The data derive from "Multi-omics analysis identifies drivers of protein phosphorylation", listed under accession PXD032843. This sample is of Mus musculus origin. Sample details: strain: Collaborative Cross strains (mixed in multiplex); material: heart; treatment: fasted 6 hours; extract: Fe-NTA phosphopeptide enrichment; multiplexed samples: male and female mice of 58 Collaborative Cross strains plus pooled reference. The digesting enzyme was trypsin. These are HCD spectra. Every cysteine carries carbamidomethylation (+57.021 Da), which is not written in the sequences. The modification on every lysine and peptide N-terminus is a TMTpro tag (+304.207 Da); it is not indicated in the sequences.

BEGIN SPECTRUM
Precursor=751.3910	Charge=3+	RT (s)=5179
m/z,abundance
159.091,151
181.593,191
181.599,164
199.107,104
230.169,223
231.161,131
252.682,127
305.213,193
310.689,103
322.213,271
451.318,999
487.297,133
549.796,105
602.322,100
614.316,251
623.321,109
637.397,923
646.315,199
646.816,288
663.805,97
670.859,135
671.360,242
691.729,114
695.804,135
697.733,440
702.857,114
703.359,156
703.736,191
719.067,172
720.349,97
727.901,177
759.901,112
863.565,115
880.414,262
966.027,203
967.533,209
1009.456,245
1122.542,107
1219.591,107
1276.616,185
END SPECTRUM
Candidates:
- RLS(ph)M(ox)ENEELLWK: 0.99
PTMs: phosphorylation on S3 and oxidation on M4 | Molecular formula: C84[13C]14H161N20[15N]4O31PS | Calculated monoisotopic mass: 2251.1569 Da | Precursor error: -2.5 ppm | Bonds covered: 4 of 11 | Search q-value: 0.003 | Species: Mus musculus | Observed mass: 2251.151 Da | Order not fixed by the main ion series: L2-E8
Marked peaks:
159.091	imm(W)
231.161	b1++
305.213	intact tag
310.689	y2-NH3++
322.213	b3-H3PO4++
451.318	y1+
637.397	y2+
646.315	b8-H3PO4++
646.816	b8-H3PO4++ M+1
702.857	b9-H3PO4++
703.359	b9-H3PO4++ M+1
863.565	y4+